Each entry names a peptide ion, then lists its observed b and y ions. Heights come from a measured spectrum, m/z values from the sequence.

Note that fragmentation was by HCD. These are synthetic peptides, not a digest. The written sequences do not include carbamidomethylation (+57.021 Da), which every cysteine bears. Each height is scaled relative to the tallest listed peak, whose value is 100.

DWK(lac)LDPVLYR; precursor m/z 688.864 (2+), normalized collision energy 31
    175.119; 13 "y1"
    302.114; 15 "b2"
    324.197; 1 "y5²⁺"
    338.182; 6 "y2"
    414.200; 1 "b6²⁺"
    451.266; 5 "y3"
    502.230; 35 "b3"
    538.311; 4 "y8²⁺"
    550.335; 2 "y4"
    615.314; 2 "b4"
    631.351; 2 "y9²⁺"
    647.388; 100 "y5"
    730.341; 1 "b5"
    762.414; 34 "y6"
    875.499; 38 "y7"
    926.462; 1 "b7"
    1075.615; 19 "y8"

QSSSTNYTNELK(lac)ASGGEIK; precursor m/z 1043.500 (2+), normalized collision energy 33
    147.113; 21 "y1"
    216.098; 36 "b2"
    260.197; 25 "y2"
    303.130; 14 "b3"
    390.162; 5 "b4"
    446.261; 11 "y4"
    503.282; 35 "y5"
    590.314; 80 "y6"
    605.253; 5 "b6"
    661.352; 100 "y7"
    768.316; 5 "b7"
    861.468; 63 "y8"
    974.552; 51 "y9"
    1103.594; 24 "y10"
    1217.637; 51 "y11"
    1225.533; 4 "b11"
    1318.685; 81 "y12"
    1481.748; 33 "y13"
    1595.791; 22 "y14"
    1696.839; 11 "y15"

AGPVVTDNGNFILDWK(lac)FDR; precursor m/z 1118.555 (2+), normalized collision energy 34
    129.066; 4 "b2"
    175.119; 56 "y1"
    226.119; 50 "b3"
    290.146; 8 "y2"
    325.187; 29 "b4"
    424.255; 8 "b5"
    437.214; 16 "y3"
    637.330; 19 "y4"
    713.362; 3 "y10²⁺"
    823.410; 100 "y5"
    938.437; 28 "y6"
    1051.521; 30 "y7"
    1164.605; 20 "y8"
    1311.673; 16 "y9"
    1425.716; 8 "y10"
    1482.738; 18 "y11"
    1596.781; 19 "y12"
    1711.807; 14 "y13"
    1812.855; 31 "y14"
    1911.924; 8 "y15"

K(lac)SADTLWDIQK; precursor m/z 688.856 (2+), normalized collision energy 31
    147.113; 25 "y1"
    275.171; 31 "y2"
    288.155; 49 "b2"
    344.679; 1 "b6²⁺"
    345.184; 1 "y5²⁺"
    359.193; 31 "b3"
    388.255; 27 "y3"
    437.719; 1 "b7²⁺"
    474.219; 22 "b4"
    503.282; 42 "y4"
    575.267; 8 "b5"
    689.362; 100 "y5"
    802.446; 22 "y6"
    874.430; 2 "b7"
    903.493; 21 "y7"
    989.457; 8 "b8"
    1018.520; 27 "y8"
    1089.557; 55 "y9"
    1176.589; 45 "y10"
    1230.600; 1 "b10"

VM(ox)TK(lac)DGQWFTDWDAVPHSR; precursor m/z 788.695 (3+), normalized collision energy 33
    175.119; 30 "y1"
    200.109; 1 "y3²⁺"
    247.111; 2 "b2"
    248.635; 2 "y4²⁺"
    262.151; 2 "y2"
    399.210; 1 "y3"
    496.263; 17 "y4"
    591.268; 57 "b9²⁺"
    592.278; 13 "y10²⁺"
    666.368; 5 "y6"
    720.323; 100 "b6"
    781.395; 7 "y7"
    848.382; 3 "b7"
    967.474; 4 "y8"
    1034.461; 1 "b8"
    1082.501; 3 "y9"
    1095.484; 3 "b18²⁺"
    1183.549; 4 "y10"

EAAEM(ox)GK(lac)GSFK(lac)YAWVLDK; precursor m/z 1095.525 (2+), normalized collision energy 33
    147.113; 74 "y1"
    262.140; 100 "y2"
    272.124; 21 "b3"
    375.224; 81 "y3"
    474.292; 56 "y4"
    660.372; 37 "y5"
    731.409; 21 "y6"
    894.472; 30 "y7"

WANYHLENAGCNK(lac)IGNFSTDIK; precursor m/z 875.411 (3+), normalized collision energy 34
    147.113; 14 "y1"
    258.124; 6 "b2"
    260.197; 22 "y2"
    372.167; 8 "b3"
    375.224; 11 "y3"
    476.271; 10 "y4"
    514.733; 1 "b8²⁺"
    535.230; 3 "b4"
    550.251; 1 "b9²⁺"
    563.304; 19 "y5"
    578.762; 1 "b10²⁺"
    597.822; 1 "y10²⁺"
    672.289; 13 "b5"
    710.372; 12 "y6"
    715.799; 1 "b12²⁺"
    785.373; 16 "b6"
    824.415; 11 "y7"
    881.436; 100 "y8"
    914.416; 16 "b7"
    994.520; 49 "y9"
    1028.458; 11 "b8"
    1099.496; 14 "b9"
    1156.517; 10 "b10"
    1194.636; 8 "y10"
    1308.679; 5 "y11"
    1316.548; 1 "b11"
    1525.732; 1 "y13"

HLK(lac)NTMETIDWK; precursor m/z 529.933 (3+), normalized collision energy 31
    147.113; 42 "y1"
    251.150; 25 "b2"
    283.158; 9 "b4²⁺"
    331.679; 2 "y5²⁺"
    333.192; 100 "y2"
    333.682; 69 "b5²⁺"
    399.202; 5 "b6²⁺"
    448.219; 39 "y3"
    451.266; 20 "b3"
    561.303; 34 "y4"
    565.309; 31 "b4"
    662.351; 45 "y5"
    666.357; 67 "b5"
    791.393; 67 "y6"
    797.397; 10 "b6"
    922.434; 8 "y7"
    926.440; 7 "b7"
    1027.488; 1 "b8"

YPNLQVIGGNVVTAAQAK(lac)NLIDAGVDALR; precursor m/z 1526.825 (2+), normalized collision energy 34
    175.119; 22 "y1"
    261.123; 14 "b2"
    288.203; 4 "y2"
    359.240; 55 "y3"
    375.166; 33 "b3"
    474.267; 11 "y4"
    488.250; 26 "b4"
    573.336; 6 "y5"
    616.309; 42 "b5"
    630.357; 23 "y6"
    701.394; 100 "y7"
    715.377; 42 "b6"
    816.421; 46 "y8"
    828.461; 17 "b7"
    929.505; 20 "y9"
    942.504; 3 "b9"
    1042.589; 13 "y10"
    1056.547; 6 "b10"
    1155.616; 9 "b11"
    1156.632; 29 "y11"
    1254.684; 4 "b12"
    1356.748; 14 "y12"
    1427.785; 18 "y13"
    1555.844; 16 "y14"
    1626.881; 22 "y15"
    1697.918; 15 "y16"
    1798.966; 22 "y17"
    1898.034; 15 "y18"
    1997.103; 5 "y19"

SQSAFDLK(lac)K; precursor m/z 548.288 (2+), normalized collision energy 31
    147.113; 14 "y1"
    216.098; 86 "b2"
    303.130; 11 "b3"
    347.229; 37 "y2"
    361.708; 2 "y5²⁺"
    374.167; 3 "b4"
    440.742; 1 "y7²⁺"
    460.313; 18 "y3"
    504.772; 2 "y8²⁺"
    521.235; 3 "b5"
    575.340; 16 "y4"
    722.408; 28 "y5"
    793.445; 34 "y6"
    880.477; 100 "y7"
    1008.536; 1 "y8"